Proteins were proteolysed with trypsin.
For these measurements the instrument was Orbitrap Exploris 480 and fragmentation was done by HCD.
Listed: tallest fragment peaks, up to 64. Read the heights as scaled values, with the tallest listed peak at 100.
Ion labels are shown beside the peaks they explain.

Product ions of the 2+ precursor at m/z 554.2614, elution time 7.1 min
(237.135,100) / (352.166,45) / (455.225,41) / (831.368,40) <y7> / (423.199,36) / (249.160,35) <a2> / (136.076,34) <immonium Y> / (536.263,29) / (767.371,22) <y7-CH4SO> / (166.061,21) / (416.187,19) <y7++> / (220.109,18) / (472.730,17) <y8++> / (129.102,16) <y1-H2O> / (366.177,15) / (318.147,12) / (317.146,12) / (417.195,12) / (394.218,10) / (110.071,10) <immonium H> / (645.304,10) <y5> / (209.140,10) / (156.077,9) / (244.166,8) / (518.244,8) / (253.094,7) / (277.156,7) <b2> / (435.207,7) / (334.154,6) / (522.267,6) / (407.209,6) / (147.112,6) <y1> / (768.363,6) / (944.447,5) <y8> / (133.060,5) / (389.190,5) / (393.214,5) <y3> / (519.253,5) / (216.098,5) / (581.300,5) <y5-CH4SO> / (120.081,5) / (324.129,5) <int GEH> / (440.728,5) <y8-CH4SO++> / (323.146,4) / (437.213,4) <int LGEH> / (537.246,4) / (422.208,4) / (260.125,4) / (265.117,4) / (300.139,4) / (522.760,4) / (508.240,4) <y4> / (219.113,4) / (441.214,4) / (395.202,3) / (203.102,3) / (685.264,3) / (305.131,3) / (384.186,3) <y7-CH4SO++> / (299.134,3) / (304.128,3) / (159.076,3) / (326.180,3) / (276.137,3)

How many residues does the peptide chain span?
It has 9 residues.

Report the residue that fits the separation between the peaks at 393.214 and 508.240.
The separation is 115.026, consistent with aspartate (D) at residue mass 115.027.

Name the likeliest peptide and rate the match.
YLGEHDM[+15.9949]VK
Estimated probability: 99%

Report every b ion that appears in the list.
b2.